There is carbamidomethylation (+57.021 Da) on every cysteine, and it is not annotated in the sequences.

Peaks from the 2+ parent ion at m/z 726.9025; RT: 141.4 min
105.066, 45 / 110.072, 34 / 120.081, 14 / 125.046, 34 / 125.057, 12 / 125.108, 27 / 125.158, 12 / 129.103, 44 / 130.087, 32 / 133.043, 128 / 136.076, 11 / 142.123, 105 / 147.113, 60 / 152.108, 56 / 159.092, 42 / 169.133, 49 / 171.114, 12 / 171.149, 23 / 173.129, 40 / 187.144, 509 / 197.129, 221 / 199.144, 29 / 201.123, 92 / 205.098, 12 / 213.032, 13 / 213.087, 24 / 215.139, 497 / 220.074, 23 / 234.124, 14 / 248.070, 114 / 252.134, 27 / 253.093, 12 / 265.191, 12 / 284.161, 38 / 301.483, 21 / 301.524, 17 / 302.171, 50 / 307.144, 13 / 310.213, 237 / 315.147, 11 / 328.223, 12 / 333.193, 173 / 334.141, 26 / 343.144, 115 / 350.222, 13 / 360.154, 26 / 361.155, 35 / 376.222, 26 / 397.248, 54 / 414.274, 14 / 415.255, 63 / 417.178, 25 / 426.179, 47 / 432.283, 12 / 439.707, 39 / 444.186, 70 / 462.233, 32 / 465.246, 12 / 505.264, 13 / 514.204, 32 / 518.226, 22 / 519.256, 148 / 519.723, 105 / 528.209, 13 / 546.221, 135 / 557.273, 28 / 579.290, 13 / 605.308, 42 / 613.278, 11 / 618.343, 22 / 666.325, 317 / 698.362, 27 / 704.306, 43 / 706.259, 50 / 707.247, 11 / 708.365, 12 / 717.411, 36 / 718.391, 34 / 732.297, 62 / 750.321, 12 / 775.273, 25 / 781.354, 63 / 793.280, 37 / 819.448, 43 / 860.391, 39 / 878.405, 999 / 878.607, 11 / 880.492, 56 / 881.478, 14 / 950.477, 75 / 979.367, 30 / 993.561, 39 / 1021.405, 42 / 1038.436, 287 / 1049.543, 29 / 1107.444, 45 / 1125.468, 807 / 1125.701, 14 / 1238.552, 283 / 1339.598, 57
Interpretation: TSTGLLYVIETQK
Confidence in the match: 0.90
Mass error: +2.3 ppm
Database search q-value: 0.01
Protein: Vacuolar protein sorting 13 homolog A (VPS13A, A0A8V0YK99)
Location: 636-648
Protein's organism: Gallus gallus
Neutral mass: 1451.790 Da
Explained peaks: 129.103 -> y1-H2O | 130.087 -> y1-NH3 | 136.076 -> imm(Y) | 147.113 -> y1 | 376.222 -> y3 | 505.264 -> y4 | 618.343 -> y5 | 717.411 -> y6 | 718.391 -> parent-NH3++ | 880.492 -> y7 | 993.561 -> y8

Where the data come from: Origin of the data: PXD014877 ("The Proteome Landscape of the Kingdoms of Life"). Recorded for this sample: organism: Gallus gallus; fraction: high-pH fraction 7. Enzymatic digestion was performed using trypsin. The instrument was Q Exactive, and the fragmentation method was HCD.